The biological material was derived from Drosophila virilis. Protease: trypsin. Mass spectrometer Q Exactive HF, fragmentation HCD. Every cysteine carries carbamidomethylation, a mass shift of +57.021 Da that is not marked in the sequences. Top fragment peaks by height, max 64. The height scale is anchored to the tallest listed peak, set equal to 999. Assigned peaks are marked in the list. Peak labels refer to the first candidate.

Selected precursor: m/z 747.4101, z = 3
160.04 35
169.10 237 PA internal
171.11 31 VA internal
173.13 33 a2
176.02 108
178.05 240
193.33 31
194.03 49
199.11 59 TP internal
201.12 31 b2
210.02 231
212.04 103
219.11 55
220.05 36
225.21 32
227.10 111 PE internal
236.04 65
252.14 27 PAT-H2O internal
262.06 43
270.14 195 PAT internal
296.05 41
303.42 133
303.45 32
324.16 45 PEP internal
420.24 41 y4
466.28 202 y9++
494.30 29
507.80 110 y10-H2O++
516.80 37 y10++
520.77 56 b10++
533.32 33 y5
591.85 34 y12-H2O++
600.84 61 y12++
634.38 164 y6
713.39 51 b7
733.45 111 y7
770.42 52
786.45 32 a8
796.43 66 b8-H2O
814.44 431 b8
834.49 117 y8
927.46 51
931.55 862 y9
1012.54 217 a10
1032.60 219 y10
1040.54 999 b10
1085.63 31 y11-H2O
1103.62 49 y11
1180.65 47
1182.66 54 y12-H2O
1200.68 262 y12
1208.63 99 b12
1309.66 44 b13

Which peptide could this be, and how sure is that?
LSVARGETPEPATPTVTLSSVK (confidence 0.99)

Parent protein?
Uncharacterized protein, isoform A (Dvir\GJ23558, B4LW50), residues 66 to 87 (other genes whose proteins hold it: 1).

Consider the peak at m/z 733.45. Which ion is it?
That's y7 at m/z 733.45, in other words the last 7 residues (VTLSSVK), charge 1+.